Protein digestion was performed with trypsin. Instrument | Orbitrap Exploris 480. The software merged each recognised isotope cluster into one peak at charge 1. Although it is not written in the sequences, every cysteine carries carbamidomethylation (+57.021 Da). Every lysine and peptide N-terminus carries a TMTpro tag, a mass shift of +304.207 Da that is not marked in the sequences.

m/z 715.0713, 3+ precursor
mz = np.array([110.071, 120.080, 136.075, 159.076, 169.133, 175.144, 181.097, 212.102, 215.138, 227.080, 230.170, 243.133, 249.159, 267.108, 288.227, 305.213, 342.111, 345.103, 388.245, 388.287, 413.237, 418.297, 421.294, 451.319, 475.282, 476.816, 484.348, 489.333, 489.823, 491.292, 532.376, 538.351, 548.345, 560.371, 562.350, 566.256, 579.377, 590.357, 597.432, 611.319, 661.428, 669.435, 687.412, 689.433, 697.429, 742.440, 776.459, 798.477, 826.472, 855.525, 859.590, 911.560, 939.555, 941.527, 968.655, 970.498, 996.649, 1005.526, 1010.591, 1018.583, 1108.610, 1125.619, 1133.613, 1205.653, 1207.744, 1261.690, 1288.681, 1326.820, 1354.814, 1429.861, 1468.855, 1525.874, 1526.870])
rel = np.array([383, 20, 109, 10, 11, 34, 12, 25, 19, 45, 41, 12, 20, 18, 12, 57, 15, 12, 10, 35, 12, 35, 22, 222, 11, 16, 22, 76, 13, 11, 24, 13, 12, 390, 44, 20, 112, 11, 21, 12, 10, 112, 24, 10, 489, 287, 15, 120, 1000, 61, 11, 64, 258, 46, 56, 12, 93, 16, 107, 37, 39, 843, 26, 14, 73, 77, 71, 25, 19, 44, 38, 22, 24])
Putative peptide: LAAHEIADYIYQK (almost certain)
Molecular formula: C87[13C]14H157N19[15N]4O27
Calculated monoisotopic mass: 2142.1970 Da
Matched intensity: 81%
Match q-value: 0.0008
Precursor neutral mass: 2142.192 Da
Peak annotations: imm H (110.071), imm Y (136.075), int(EI-CO) (215.138), int(EI) (243.133), int(HE) (267.108), whole tag (305.213), b1+ (418.297), y1+ (451.319), b2+ (489.333), a3+ (532.376), b3+ (560.371), y2-NH3+ (562.350), y2+ (579.377), a4+ (669.435), b4+ (697.429), y3+ (742.440), a5+ (798.477), b5+ (826.472), y4+ (855.525), a6+ (911.560), b6+ (939.555), b7+ (1010.591), y5+ (1018.583), b8+ (1125.619), y6+ (1133.613), b9+ (1288.681)